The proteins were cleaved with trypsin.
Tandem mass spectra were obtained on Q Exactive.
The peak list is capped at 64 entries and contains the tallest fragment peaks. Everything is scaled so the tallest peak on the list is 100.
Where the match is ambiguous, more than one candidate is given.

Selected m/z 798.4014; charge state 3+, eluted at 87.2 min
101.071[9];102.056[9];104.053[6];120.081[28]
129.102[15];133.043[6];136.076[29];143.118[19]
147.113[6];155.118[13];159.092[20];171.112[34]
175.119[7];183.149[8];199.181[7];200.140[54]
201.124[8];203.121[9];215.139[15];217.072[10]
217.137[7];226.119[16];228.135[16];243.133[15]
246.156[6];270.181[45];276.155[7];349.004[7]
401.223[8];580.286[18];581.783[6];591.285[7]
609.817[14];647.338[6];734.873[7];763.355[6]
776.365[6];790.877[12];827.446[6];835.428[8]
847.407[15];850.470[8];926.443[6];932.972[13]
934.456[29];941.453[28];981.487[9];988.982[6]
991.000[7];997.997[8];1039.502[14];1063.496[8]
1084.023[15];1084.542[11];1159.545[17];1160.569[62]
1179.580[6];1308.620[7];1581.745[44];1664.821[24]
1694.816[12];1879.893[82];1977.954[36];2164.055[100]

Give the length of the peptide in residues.
Residues: 23.

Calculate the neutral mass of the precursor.
Subtract 1.00728 from the m/z and multiply the result by 3: 2392.182 Da.

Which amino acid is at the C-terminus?
K, lysine.

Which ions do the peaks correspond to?
147.113	y1+ +K
276.155	y2+ +E
850.470	y7+
1179.580	y10+ +EEA
1308.620	y11+ +E
790.877	y15++
847.407	y16++ +I
1879.893	y18+ +GE
171.112	b2+ +GI
270.181	b3+ +V
401.223	b4+ +M
129.102	y1-H2O+
581.783	y10-NH3++
143.118	a2+
228.135	IGG internal
102.056	E immonium
104.053	M immonium
120.081	F immonium

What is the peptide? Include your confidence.
- GIVMIGEIGGSAEEEAADFLKEK (prob. 99%)

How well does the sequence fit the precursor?
Calculated m/z: 798.4017; error: -0.3 ppm.

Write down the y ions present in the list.
y1, y2, y7, y10, y11, y15, y16 and y18.